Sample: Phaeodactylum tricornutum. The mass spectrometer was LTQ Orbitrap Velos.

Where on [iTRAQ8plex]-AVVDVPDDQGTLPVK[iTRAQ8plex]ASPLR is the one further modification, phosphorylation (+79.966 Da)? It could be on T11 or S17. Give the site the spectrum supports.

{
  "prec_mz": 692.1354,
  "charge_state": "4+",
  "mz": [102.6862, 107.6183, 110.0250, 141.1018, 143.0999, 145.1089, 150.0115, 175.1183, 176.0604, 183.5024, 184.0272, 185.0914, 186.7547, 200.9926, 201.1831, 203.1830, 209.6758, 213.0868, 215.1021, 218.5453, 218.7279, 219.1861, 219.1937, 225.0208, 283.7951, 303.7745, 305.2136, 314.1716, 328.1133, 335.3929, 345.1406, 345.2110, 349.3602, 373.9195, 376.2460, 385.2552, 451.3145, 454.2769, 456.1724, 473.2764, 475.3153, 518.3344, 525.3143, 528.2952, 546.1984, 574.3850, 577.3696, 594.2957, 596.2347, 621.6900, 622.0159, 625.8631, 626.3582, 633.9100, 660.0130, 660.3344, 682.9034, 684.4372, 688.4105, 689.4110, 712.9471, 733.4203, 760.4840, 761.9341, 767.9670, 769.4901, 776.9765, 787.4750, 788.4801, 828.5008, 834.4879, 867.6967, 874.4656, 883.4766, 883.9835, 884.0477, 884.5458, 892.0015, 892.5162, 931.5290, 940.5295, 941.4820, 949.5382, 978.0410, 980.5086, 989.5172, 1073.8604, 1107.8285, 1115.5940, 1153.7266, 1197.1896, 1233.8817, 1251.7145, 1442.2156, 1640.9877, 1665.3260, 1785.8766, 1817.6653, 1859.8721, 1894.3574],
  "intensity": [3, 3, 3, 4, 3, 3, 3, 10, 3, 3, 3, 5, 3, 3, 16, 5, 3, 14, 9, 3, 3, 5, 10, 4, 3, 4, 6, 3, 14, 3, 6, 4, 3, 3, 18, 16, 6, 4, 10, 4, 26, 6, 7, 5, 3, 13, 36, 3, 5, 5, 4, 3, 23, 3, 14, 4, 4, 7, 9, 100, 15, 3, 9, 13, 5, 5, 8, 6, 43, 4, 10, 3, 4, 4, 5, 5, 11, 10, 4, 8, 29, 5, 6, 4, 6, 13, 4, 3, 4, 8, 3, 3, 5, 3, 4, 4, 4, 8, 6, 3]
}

S17 accounts for y6²⁺ at 528.2952, y8²⁺ at 626.3582 and y8 at 1251.7145, which T11 cannot do. Result: site S17, [iTRAQ8plex]-AVVDVPDDQGTLPVK[iTRAQ8plex]AS[Phospho]PLR.

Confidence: 90%
Fragment matches: 689.4110 is b4, 788.4801 is b5, 577.3696 is y8-H3PO4²⁺, 940.5295 is y15-H3PO4²⁺, 475.3153 is b2, 626.3582 is y8²⁺, 376.2460 is b1, 385.2552 is y3, 712.9471 is y11-H3PO4²⁺, 328.1133 is internal PDD, 660.0130 is y15³⁺, 213.0868 is internal PD, 761.9341 is y11²⁺, 574.3850 is b3, 989.5172 is y15²⁺, 892.0015 is y14-H3PO4²⁺, 834.4879 is y13-H3PO4²⁺, 456.1724 is internal PDDQ, 175.1183 is y1, 215.1021 is internal VD, 760.4840 is a5, 1153.7266 is y8-H3PO4, 776.9765 is y12-H3PO4²⁺, 684.4372 is y10-H3PO4²⁺, 525.3143 is y5-H3PO4, 980.5086 is y15-H2O²⁺, 305.2136 is cleaved tag, 1251.7145 is y8, 883.9835 is y13²⁺ isotope, 528.2952 is y6²⁺, 185.0914 is internal PD-CO, 454.2769 is y4-H3PO4, 1115.5940 is b8, 874.4656 is y13-H2O²⁺, 883.4766 is y13²⁺, 682.9034 is y9²⁺, 892.5162 is y14-H3PO4²⁺ isotope, 633.9100 is y9-H3PO4²⁺, 733.4203 is y10²⁺, 314.1716 is internal VVD